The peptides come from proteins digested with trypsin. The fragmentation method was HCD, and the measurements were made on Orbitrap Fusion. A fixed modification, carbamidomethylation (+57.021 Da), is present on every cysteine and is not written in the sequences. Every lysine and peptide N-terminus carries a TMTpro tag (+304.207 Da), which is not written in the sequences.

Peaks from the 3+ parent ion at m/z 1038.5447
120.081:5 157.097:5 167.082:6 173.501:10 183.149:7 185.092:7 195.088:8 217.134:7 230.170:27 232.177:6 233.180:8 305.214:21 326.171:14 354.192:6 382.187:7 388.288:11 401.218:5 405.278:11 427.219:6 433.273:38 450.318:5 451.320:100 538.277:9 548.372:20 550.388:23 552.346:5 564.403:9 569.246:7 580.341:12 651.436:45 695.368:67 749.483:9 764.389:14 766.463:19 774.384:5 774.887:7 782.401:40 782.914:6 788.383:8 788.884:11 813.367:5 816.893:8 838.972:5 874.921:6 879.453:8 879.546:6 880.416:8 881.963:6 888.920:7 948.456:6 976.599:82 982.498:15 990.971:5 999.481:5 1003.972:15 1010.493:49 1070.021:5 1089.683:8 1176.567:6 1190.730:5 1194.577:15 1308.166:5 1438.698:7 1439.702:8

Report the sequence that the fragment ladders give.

The precursor at m/z 1038.5447, charge 3+, has a neutral mass of 3112.612 Da.

y-ion series, C-terminus onward, starting at 19.018 (water plus a proton):
y1 451.320: +432.302 = K(+304.21)
y2 550.388: +99.068 = V
y3 651.436: +101.048 = T
y4 766.463: +115.027 = D
y5 879.546: +113.083 = L/I
y6 976.599: +97.053 = P
y7 1089.683: +113.084 = L/I
y8 1190.730: +101.047 = T
What remains between the final y ion and the whole peptide (MH+)? 1922.89 = residues left unassigned

b ladder, starting at 1.007 for a proton, read from the N-terminus:
b1 433.273: +432.266 = Q with the terminal +304.21
b2 580.341: +147.068 = F
b3 695.368: +115.027 = D
b4 782.401: +87.033 = S
b5 879.453: +97.052 = P
b6 1010.493: +131.040 = M
b8 1194.577: +184.084 = a gap consistent with P + S
b10 1438.698: +244.121 = a gap consistent with F + P, or L/I + M

Between the cleavages of b 1438.698 and y 1190.730, by the precursor mass: 485.20 = residues left unassigned

Putting the steps together: QFDSPM[184.084 Da][244.121 Da][485.20 Da]TLPLDTVK. This is not a full sequence. L is written for L/I.

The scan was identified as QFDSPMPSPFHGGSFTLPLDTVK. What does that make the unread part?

Gap 184.084 -> PS (184.085)
Gap 244.121 -> PF (244.121)
Gap 485.20 -> HGGSF (485.202)
Peptide mass: 3112.619 Da (calculated).

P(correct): 0.99
Peaks accounted for: 451.320 -> y1+, 976.599 -> y6+, 695.368 -> b3+, 1010.493 -> b6+, 651.436 -> y3+, 782.401 -> b4+, 433.273 -> b1+, 550.388 -> y2+, 305.214 -> intact tag, 766.463 -> y4+, 982.498 -> a6+, 1003.972 -> b16-H2O++, 1194.577 -> b8+, 326.171 -> int(PLD), 764.389 -> b4-H2O+, 580.341 -> b2+, 788.884 -> b11++ 13C, 405.278 -> a1+, 1439.702 -> b10+ 13C, 788.383 -> b11++, 195.088 -> int(HG), 816.893 -> b12++, 879.453 -> b5+, 1089.683 -> y7+, 1438.698 -> b10+, 185.092 -> int(SP), 382.187 -> int(PFH), 888.920 -> b14++, 427.219 -> int(PLDT), 879.546 -> y5+, 1176.567 -> b8-H2O+, 167.082 -> int(SP-H2O), 157.097 -> int(SP-CO), 120.081 -> immonium F, 1190.730 -> y8+, 552.346 -> a2+